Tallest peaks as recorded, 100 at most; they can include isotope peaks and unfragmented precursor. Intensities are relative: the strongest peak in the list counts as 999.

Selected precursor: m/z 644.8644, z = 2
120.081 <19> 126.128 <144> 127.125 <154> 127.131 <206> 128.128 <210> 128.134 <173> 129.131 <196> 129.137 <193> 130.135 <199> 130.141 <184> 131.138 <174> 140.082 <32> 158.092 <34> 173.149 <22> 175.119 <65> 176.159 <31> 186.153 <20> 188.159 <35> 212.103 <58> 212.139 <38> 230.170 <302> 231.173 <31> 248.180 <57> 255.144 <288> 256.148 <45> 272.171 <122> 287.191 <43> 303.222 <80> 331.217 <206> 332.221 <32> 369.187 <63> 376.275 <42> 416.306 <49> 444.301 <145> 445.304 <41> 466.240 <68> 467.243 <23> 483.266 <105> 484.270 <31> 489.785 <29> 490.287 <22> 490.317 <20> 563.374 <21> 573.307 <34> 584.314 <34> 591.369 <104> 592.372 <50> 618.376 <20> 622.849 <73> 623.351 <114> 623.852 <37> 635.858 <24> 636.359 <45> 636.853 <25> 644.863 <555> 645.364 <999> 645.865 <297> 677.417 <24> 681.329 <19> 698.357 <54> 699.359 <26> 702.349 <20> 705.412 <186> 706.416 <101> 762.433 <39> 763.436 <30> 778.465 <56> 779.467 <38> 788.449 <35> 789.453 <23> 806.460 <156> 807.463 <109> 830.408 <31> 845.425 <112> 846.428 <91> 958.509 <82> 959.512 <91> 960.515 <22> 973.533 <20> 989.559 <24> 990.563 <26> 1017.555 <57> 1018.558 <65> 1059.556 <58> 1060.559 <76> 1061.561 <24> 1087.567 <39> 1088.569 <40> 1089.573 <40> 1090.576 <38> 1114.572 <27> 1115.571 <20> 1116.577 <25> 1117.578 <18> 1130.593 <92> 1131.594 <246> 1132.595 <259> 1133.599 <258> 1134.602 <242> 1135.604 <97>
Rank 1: (tmt)-TIFNTPNPR 99%
Mods: a TMT 6/10/11-plex tag on the N-terminus
Elemental formula: C55[13C]4H94N15[15N]O16
Matched intensity: 61%
Bonds covered: 7 of 8
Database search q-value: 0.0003
From protein: GH08757p (jus, Q32KC6)
Location: 329-337
Organism: Drosophila melanogaster
Precursor neutral mass: 1287.714 Da
Annotated peaks:
immonium F: 120.081
reporter ion: 126.128
reporter ion: 127.125
reporter ion: 127.131
reporter ion: 128.128
reporter ion: 128.134
reporter ion: 129.131
reporter ion: 129.137
reporter ion: 130.135
reporter ion: 130.141
reporter ion: 131.138
y1-NH3: 158.092
y1: 175.119
internal-PN: 212.103
cleaved tag: 230.170
cleaved tag iso1: 231.173
y2-NH3: 255.144
y2-NH3 iso1: 256.148
y2: 272.171
a1: 303.222
b1: 331.217
b1 iso1: 332.221
y3-NH3: 369.187
a2: 416.306
b2: 444.301
b2 iso1: 445.304
y4-NH3: 466.240
y4-NH3 iso1: 467.243
y4: 483.266
y4 iso1: 484.270
a3: 563.374
y5: 584.314
b3: 591.369
b3 iso1: 592.372
parent-H2O(2+): 635.858
parent(2+): 644.863
a4: 677.417
y6-NH3: 681.329
y6: 698.357
y6 iso1: 699.359
b4: 705.412
b4 iso1: 706.416
a5: 778.465
a5 iso1: 779.467
b5-H2O: 788.449
b5-H2O iso1: 789.453
b5: 806.460
b5 iso1: 807.463
y7: 845.425
y7 iso1: 846.428
y8: 958.509
y8 iso1: 959.512
y8 iso2: 960.515
a7: 989.559
a7 iso1: 990.563
b7: 1017.555
b7 iso1: 1018.558

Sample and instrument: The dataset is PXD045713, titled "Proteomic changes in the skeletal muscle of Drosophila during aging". This sample is of Drosophila melanogaster origin. Conditions of this sample: run type: fraction series; strain: w1118; material: thorax (skeletal muscle), male; mixed conditions: age 1 week and 8 weeks; fraction: 4. Enzyme used for proteolysis: trypsin. Data were collected with HCD fragmentation on Orbitrap Fusion.